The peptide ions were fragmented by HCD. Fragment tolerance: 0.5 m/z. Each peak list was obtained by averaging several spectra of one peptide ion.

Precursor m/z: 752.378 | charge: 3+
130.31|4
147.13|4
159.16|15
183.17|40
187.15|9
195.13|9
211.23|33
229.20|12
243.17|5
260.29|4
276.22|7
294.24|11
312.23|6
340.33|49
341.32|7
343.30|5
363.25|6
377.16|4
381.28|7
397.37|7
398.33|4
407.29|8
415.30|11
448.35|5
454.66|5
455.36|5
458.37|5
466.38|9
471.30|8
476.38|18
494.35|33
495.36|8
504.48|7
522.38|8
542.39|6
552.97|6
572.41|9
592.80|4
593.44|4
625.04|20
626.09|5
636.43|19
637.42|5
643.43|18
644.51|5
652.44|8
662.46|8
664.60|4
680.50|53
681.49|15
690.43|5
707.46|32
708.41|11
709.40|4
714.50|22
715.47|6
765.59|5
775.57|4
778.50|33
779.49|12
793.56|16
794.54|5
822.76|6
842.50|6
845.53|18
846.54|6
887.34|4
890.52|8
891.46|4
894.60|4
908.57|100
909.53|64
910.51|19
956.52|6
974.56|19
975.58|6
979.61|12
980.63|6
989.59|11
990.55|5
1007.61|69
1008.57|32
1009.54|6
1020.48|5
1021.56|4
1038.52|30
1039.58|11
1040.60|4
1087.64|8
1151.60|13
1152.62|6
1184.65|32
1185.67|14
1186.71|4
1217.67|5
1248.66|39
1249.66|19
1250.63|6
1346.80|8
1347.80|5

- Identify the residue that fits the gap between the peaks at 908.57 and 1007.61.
  Between the peaks lies a gap of 99.04, matching valine (V), for which the residue mass is 99.07.

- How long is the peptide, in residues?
  Residues: 20.

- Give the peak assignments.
  147.13	y1
159.16	W immonium
195.13	b2
260.29	y2
276.22	b3-H2O
294.24	b3
363.25	b4-H2O
381.28	b4
397.37	b7²⁺
407.29	y3
466.38	a5
476.38	b5-H2O
494.35	b5
495.36	b5+i
522.38	y4
552.97	b10²⁺
625.04	y11²⁺
636.43	y5
637.42	y5+i
652.44	a6
662.46	b6-H2O
680.50	b6
681.49	b6+i
690.43	y6-NH3
707.46	y6
708.41	y6+i
765.59	a7
778.50	y7
779.49	y7+i
793.56	b7
794.54	b7+i
890.52	b8-H2O
908.57	b8
909.53	y8
910.51	y8+i
979.61	a9
989.59	b9-H2O or b18-H2O²⁺
1007.61	b9
1008.57	b9+i
1038.52	y9
1039.58	y9+i
1151.60	y10
1152.62	y10+i
1248.66	y11
1249.66	y11+i
1346.80	b12

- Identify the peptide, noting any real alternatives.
  HGVSIWIDVPLEMAANDM(ox)LK
Estimated confidence: confident

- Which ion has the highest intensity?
  m/z 908.57, ion b8, the first 8 residues (HGVSIWID), charge 1+.

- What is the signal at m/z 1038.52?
  m/z 1038.52 is identified as y9, representing the last 9 residues (EMAANDMLK), charge 1+.

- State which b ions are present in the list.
  b2, b3, b4, b5, b6, b7, b8, b9, b10 and b12.